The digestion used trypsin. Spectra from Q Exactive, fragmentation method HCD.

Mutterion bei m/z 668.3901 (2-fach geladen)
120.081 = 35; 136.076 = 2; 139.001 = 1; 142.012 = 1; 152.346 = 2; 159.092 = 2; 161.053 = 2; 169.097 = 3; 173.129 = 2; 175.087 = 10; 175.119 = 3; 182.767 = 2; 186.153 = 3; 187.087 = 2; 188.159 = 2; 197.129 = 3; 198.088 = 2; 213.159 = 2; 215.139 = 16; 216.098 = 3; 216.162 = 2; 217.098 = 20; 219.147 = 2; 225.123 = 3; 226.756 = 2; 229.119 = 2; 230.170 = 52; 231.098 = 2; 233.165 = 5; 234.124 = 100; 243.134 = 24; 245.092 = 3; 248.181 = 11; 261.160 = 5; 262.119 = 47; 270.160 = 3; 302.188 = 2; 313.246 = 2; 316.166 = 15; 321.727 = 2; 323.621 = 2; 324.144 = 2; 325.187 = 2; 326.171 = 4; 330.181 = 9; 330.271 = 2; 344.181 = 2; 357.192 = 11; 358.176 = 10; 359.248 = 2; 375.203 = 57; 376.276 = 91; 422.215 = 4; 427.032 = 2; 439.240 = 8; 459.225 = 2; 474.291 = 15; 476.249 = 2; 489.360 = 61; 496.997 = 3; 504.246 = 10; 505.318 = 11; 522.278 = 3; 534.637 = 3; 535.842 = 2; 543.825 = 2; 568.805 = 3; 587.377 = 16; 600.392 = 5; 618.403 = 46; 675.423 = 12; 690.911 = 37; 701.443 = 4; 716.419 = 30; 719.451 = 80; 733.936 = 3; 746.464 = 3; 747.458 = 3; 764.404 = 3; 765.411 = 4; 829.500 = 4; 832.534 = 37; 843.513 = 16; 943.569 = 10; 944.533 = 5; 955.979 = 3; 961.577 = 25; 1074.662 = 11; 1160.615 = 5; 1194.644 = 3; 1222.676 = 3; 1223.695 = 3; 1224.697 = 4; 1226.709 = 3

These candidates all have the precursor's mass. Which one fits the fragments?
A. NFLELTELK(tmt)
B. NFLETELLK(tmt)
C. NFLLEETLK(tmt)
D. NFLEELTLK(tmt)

A; NFLELTELK(tmt). For the b and y ions, the match counts are 10 for A, 8 for B, 7 for C and 8 for D.

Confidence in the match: 0.99
Ions assigned:
immonium F 120.081
int. LT-H2O 197.129
int. LT 215.139
int. LE-H2O 225.123
whole tag 230.170
int. TE 231.098
int. FL-CO 233.165
a(2) 234.124
int. LE 243.134
b(2)-NH3 245.092
int. FL 261.160
b(2) 262.119
int. ELT-H2O 326.171
int. ELT 344.181
b(3)-H2O 357.192
b(3)-NH3 358.176
y(1)-NH3 359.248
b(3) 375.203
y(1) 376.276
a(4) 476.249
y(2) 489.360
b(4) 504.246
y(3)-H2O 600.392
y(3) 618.403
y(4)-H2O 701.443
y(4) 719.451
y(5) 832.534
y(6)-H2O 943.569
y(6) 961.577
y(7) 1074.662